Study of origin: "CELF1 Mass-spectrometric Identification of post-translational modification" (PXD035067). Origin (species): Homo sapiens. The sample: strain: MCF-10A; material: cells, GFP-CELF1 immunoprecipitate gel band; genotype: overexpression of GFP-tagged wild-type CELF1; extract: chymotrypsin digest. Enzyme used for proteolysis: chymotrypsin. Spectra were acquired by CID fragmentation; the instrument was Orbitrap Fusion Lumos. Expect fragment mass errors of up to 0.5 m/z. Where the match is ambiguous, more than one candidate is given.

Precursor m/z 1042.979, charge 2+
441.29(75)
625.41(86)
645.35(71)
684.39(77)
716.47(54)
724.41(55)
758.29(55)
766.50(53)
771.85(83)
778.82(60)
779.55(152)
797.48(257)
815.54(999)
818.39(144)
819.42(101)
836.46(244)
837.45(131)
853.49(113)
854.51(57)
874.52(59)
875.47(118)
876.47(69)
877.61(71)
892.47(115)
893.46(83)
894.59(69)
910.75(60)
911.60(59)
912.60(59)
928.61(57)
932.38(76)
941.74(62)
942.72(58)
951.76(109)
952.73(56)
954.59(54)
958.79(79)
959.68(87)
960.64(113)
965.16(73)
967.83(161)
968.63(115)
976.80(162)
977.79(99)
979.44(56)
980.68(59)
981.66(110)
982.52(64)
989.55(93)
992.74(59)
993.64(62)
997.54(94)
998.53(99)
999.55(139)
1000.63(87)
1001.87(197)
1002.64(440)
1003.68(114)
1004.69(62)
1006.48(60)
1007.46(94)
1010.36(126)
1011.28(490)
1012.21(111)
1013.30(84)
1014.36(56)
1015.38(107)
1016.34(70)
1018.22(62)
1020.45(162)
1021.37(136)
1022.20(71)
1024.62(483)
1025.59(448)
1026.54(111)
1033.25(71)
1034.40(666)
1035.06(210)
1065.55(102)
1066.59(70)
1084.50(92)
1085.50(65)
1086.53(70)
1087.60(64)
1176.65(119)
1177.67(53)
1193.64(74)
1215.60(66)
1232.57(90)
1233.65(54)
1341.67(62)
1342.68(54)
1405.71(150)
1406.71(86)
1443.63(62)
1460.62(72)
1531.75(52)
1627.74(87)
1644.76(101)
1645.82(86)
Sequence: [Acetyl]-NGTLDHPDQPDLDAIKM[Oxidation]F
Reliability: very strong, 99%
Intensity explained: 34%; Bond coverage: 10 of 17; Measured neutral mass: 2083.943 Da; Order taken from the database: G2-D5, P7-D8, P10-D11, L12-D13, K16-M17
What each peak is: 441.29 = y3 | 625.41 = y5 | 771.85 = y13++ | 836.46 = y7-NH3 | 837.45 = y7-NH3 iso1 | 853.49 = y7 | 854.51 = y7 iso1 | 874.52 = b8-H2O | 875.47 = b8-NH3 | 876.47 = b8-NH3 iso1 | 892.47 = b8 | 893.46 = b8 iso1 | 960.64 = b17++ | 965.16 = y17++ | 1002.64 = b9-H2O | 1003.68 = b9-H2O iso1 | 1020.45 = b9 | 1034.40 = parent-H2O++ | 1065.55 = y9 | 1066.59 = y9 iso1 | 1176.65 = y10-NH3 | 1177.67 = y10-NH3 iso1 | 1193.64 = y10 | 1215.60 = b11-NH3 | 1232.57 = b11 | 1233.65 = b11 iso1 | 1405.71 = y12 | 1406.71 = y12 iso1 | 1443.63 = b13-NH3 | 1460.62 = b13 | 1531.75 = b14 | 1627.74 = b15-NH3 | 1644.76 = b15 | 1645.82 = b15 iso1